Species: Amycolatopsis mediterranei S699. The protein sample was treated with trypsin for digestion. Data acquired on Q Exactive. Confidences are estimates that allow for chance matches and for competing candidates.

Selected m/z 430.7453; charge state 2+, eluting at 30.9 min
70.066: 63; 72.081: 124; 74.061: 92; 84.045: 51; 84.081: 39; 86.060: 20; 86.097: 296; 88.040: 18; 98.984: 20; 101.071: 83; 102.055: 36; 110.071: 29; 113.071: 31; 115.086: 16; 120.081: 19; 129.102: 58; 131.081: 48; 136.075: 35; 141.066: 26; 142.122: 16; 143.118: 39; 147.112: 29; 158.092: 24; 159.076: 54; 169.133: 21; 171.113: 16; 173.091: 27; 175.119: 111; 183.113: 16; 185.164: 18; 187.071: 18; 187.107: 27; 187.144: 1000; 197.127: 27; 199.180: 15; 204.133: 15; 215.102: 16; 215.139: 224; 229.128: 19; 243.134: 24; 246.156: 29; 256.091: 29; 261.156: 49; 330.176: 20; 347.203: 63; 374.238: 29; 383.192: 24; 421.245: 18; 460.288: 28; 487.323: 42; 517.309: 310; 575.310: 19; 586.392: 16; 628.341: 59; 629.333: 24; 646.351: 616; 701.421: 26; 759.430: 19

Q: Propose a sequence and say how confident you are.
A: TLEGLTAR [99%]

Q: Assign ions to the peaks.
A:
  74.061 a(1)
  84.045 E-H2O immonium
  86.097 L/I immonium
  102.055 E immonium
  143.118 internal GL-CO
  158.092 y(1)-NH3
  171.113 internal GL
  173.091 internal TA
  175.119 y(1)
  187.071 internal EG
  187.144 a(2)
  197.127 b(2)-H2O
  215.139 b(2)
  229.128 y(2)-NH3
  243.134 internal LE
  246.156 y(2)
  330.176 y(3)-NH3
  347.203 y(3)
  383.192 b(4)-H2O
  460.288 y(4)
  517.309 y(5)
  628.341 y(6)-H2O
  646.351 y(6)
  759.430 y(7)
Likely also present: GTDVLIGGK [z=2] - y(1) 147.112, b(2) 159.076, y(2) 204.133, y(3) 261.156, y(4) 374.238, y(5) 487.323, y(6) 586.392, y(7) 701.421